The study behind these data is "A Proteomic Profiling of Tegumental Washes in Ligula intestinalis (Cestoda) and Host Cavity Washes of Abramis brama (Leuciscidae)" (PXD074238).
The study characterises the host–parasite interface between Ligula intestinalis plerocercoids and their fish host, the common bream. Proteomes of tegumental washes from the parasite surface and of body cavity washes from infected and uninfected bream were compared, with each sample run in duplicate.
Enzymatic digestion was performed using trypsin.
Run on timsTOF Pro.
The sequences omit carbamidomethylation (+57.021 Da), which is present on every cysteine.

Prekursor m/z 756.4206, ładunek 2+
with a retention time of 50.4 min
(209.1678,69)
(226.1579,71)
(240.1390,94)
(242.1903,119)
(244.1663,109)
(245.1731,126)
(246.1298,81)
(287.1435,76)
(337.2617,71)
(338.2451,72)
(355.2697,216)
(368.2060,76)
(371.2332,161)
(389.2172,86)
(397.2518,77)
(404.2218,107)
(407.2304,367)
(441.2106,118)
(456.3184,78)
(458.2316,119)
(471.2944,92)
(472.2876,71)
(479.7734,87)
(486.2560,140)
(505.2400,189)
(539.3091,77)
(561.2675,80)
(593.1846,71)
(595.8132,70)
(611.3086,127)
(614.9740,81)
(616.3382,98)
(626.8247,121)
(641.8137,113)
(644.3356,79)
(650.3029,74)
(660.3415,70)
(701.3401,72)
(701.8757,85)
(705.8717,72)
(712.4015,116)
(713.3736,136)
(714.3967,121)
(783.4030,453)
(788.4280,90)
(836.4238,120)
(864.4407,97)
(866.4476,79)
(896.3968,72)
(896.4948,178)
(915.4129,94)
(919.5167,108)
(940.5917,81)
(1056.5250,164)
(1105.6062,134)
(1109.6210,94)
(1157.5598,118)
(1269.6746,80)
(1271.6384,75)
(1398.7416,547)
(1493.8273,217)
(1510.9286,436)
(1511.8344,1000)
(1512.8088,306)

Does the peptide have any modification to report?
No, nothing to report.

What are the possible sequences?
LKLTCLATGFYPK
Posterior probability: 99%
Other possibilities: n/a

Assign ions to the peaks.
1511.8344  prec
1398.7416  y12
783.4030  y7
407.2304  y3
355.2697  b3
896.4948  y8
1056.5250  y9
1105.6062  b10
611.3086  y5
626.8247  y11-H2O++
242.1903  b2
1157.5598  y10
712.4015  b6-NH3
244.1663  y2
616.3382  b5
479.7734  b9++
389.2172  y3-H2O
456.3184  b4
338.2451  b3-NH3
337.2617  b3-H2O

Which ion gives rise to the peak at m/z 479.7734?
At m/z 479.7734 the ion is b9++, which denotes the first 9 residues (LKLTCLATG), charge 2+.

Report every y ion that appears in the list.
y2, y3, y5, y7, y8, y9, y10 and y12.

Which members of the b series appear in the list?
b2, b3, b4, b5, b9 and b10.

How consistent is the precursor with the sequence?
A theoretical m/z of 756.4182 puts the error at +3.2 ppm.